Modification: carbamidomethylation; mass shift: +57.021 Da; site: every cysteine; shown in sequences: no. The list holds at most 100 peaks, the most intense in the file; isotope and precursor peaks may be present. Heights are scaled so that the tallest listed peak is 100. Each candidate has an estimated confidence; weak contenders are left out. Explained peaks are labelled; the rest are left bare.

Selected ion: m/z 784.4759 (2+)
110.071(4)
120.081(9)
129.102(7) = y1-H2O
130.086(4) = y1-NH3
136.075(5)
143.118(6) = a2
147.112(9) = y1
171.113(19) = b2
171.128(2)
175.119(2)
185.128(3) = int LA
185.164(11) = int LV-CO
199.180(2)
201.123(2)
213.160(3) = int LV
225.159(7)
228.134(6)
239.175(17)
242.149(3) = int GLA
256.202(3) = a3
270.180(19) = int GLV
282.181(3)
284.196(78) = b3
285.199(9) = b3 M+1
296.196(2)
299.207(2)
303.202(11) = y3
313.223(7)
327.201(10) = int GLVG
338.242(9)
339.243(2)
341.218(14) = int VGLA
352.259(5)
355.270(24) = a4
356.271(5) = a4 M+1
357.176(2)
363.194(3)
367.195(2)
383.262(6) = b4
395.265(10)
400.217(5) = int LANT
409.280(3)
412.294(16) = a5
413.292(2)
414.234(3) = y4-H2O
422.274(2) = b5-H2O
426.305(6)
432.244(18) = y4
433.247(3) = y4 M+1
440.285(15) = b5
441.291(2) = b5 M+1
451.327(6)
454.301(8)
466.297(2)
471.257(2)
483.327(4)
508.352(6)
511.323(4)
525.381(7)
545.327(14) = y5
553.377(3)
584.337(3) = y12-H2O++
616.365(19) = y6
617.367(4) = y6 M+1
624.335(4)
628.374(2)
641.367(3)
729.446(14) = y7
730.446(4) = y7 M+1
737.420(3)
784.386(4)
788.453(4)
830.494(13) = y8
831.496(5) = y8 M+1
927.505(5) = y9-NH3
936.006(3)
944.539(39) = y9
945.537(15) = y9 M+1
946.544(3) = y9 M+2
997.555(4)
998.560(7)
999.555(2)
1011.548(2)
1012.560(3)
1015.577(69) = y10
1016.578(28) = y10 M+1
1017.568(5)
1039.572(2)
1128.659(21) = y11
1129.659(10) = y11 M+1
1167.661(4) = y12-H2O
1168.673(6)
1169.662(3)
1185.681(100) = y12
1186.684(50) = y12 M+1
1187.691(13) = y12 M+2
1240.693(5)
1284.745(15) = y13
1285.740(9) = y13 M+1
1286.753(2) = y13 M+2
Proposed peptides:
- LGLVGLANTLAIEGVK, probability 99%
Modifications: none; Elemental formula: C71H126N18O21; Error: +1.8 ppm; Share of listed intensity explained: 78%; Bonds covered: 13 of 15; Neutral mass: 1566.937 Da

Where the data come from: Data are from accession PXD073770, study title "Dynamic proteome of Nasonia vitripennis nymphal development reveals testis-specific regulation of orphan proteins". Sample: Nasonia vitripennis. Digestion enzyme: trypsin. What were the spectra measured on? Q Exactive HF.